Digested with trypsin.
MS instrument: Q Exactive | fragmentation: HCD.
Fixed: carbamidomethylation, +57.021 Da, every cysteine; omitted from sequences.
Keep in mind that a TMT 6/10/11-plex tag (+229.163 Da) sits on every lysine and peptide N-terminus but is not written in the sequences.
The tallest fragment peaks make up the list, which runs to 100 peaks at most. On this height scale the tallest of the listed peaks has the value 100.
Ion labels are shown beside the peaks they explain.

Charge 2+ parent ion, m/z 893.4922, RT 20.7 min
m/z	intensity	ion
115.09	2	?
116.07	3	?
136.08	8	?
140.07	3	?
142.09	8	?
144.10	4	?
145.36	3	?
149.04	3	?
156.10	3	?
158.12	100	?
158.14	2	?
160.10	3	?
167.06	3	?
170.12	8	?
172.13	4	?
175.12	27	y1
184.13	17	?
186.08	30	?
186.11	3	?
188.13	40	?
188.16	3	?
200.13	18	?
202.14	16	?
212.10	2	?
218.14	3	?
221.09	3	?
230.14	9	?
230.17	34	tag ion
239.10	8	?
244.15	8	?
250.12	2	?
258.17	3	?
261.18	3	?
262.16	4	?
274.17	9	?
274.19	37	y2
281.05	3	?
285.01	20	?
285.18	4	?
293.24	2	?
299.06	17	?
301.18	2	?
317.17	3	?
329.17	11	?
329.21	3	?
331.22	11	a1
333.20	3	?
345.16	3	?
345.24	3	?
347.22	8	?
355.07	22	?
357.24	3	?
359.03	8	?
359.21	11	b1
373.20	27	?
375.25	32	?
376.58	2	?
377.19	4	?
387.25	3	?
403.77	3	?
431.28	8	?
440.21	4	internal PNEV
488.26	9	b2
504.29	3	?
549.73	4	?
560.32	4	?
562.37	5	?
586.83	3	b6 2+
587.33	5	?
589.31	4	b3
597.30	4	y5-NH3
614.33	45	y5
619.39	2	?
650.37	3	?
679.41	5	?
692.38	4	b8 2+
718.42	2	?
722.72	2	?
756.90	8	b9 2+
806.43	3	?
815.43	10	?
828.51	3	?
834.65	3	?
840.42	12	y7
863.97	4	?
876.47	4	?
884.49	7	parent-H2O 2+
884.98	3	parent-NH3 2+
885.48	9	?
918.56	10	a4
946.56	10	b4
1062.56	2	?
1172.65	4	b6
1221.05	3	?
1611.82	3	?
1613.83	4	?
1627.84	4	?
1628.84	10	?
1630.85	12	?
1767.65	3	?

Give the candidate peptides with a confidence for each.
* EETKPEPNEVR: firm, 99%

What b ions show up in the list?
b1, b2, b3, b4, b6, b8 and b9.

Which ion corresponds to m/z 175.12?
m/z 175.12 is labelled y1, which refers to the last residue (R), charge 1+.